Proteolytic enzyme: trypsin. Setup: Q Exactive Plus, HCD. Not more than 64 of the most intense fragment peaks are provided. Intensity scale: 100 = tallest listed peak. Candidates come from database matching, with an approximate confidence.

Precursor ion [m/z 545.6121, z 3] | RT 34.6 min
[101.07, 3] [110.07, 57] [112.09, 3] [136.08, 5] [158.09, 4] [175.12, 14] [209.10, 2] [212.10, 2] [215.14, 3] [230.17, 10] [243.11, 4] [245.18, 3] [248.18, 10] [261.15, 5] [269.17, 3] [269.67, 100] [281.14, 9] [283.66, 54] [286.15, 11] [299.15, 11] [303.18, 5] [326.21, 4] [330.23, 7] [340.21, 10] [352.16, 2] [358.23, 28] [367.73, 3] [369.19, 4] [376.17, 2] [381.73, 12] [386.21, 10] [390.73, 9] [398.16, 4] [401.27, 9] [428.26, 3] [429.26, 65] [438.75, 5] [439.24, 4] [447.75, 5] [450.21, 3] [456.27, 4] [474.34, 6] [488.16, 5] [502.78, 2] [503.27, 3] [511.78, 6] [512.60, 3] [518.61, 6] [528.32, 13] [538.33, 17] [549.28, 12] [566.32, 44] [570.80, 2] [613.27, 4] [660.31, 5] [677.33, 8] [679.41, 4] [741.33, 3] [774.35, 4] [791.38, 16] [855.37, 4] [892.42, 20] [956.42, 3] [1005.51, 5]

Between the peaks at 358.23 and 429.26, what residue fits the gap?
gap=71.03; residue=alanine (A); residue mass=71.04

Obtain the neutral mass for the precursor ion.
First m/z − 1.00728, then × 3: 1633.814 Da.

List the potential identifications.
[TMT6plex]-QAHLTNQYM[Oxidation]QR
Confidence in the match: 99%

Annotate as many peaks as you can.
429.26  b2
110.07  H immonium
283.66  b3++
566.32  b3
358.23  b1
892.42  y7-CH4SO
538.33  a3
791.38  y6-CH4SO
175.12  y1
549.28  y4-CH4SO
381.73  b5-H2O++
286.15  y2-NH3
230.17  cleaved tag
386.21  y3-CH4SO
340.21  b4++
390.73  b5++
401.27  a2
677.33  y5-CH4SO
330.23  a1
511.78  b7++
303.18  y2
1005.51  y8-CH4SO
447.75  b6++
438.75  b6-H2O++
136.08  Y immonium
613.27  y4
855.37  y6
439.24  b6-NH3++
243.11  int NQ
679.41  b4
158.09  y1-NH3
956.42  y7
503.27  b7-NH3++
215.14  int LT
450.21  y3
101.07  Q immonium
112.09  R-NH3 immonium
741.33  y5
502.78  b7-H2O++
209.10  int AH

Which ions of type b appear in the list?
b1, b2, b3, b4, b5, b6 and b7.

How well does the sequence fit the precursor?
The deviation from the calculated m/z of 545.6139 is -3.2 ppm.

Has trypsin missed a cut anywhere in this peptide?
No.

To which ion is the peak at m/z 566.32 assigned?
m/z: 566.32 | Ion: b3 | Description: the first 3 residues (QAH), charge 1+